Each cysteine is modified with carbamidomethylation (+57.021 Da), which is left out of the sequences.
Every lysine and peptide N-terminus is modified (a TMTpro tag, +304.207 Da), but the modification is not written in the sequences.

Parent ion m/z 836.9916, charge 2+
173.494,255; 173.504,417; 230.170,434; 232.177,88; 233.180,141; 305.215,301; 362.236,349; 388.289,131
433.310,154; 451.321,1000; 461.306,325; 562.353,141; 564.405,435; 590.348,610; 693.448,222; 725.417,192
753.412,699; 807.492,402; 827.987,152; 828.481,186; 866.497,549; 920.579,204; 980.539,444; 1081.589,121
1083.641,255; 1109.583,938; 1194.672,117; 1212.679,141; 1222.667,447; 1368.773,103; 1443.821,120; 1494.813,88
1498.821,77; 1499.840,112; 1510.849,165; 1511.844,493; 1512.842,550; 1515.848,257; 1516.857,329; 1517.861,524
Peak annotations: y1 451.321, y2 564.405, y3 693.448, y4 807.492, y5 920.579, y6 1083.641, y7 1212.679, b1 362.236, b2 461.306, b3 590.348, b4 753.412, b5 866.497, b6 980.539, b7 1109.583, b8 1222.667, y7-H2O 1194.672, a2 433.310, a3 562.353, a4 725.417, a7 1081.589, parent-H2O++ 827.987, parent-NH3++ 828.481, intact tag 305.215
Suggested sequence: GVQ[Deamidated]YLNEIK
Match confidence: 0.99
Modified residues: deamidation on Q3
Elemental formula: C64[13C]14H127N13[15N]4O22
Monoisotopic mass: 1671.9693 Da
Explained intensity: 66%
Bond coverage: 8 of 8
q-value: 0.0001
Protein's organism: Mus musculus

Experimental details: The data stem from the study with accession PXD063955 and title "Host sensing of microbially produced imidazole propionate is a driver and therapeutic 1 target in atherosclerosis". The sample comes from Mus musculus. The digestion used trypsin. Tandem mass spectra were obtained on Orbitrap Fusion by means of HCD fragmentation.